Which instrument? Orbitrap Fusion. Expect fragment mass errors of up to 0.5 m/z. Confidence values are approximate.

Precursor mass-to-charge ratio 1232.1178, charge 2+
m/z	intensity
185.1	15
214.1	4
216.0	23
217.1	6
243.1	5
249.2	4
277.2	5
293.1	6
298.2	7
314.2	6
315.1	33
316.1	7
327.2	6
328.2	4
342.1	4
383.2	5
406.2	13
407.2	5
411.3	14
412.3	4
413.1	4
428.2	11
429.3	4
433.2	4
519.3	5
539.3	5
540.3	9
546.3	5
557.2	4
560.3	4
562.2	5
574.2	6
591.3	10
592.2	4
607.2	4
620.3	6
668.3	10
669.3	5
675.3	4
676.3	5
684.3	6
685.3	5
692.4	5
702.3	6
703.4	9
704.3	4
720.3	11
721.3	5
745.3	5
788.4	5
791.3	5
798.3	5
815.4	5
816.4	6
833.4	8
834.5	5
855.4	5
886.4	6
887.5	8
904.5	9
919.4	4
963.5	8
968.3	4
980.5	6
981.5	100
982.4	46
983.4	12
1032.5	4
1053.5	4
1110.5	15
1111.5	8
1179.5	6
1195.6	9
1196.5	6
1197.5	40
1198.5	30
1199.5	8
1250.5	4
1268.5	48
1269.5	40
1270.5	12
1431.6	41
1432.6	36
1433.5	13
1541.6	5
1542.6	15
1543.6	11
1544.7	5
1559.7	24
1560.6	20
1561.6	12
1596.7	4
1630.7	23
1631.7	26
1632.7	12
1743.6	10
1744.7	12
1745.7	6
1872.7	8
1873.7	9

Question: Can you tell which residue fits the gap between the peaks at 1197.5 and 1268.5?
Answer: They sit 71.0 apart, and that matches alanine (A) (residue mass 71.0).

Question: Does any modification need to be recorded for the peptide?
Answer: The answer is yes: a heavy SILAC label on R21.

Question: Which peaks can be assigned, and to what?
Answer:
185.1	y1 +R(+10.01)
411.3	y3 +LL
540.3	y4 +E
668.3	y5 +Q
981.5	y8 +PSE
1110.5	y9 +E
1197.5	y10 +S
1268.5	y11 +A
1431.6	y12 +Y
1559.7	y13 +Q
1630.7	y14 +A
1743.6	y15 +L
216.0	b2 +TN
315.1	b3 +V
428.2	b4 +L
591.3	b5 +Y
720.3	b6 +E
833.4	b7 +L
904.5	b8 +A
1032.5	b9 +Q
1195.6	b10 +Y
963.5	y8-H2O
1179.5	y10-H2O
1250.5	y11-H2O
1541.6	y13-H2O
1542.6	y13-NH3
574.2	b5-NH3
702.3	b6-H2O
703.4	b6-NH3
815.4	b7-H2O
816.4	b7-NH3
886.4	b8-H2O
887.5	b8-NH3
692.4	a6
412.3	y3 iso1
429.3	b4 iso1
592.2	b5 iso1
669.3	y5 iso1
704.3	b6-NH3 iso1
721.3	b6 iso1
834.5	b7 iso1
982.4	y8 iso1
1111.5	y9 iso1
1196.5	b10 iso1
1198.5	y10 iso1
1269.5	y11 iso1
1432.6	y12 iso1
1543.6	y13-NH3 iso1
1560.6	y13 iso1
1631.7	y14 iso1
1744.7	y15 iso1

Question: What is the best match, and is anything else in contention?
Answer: TNVLYELAQYASEPSEQELLR(+10.01)
ID confidence: confident, 99%
Alternatives: nothing close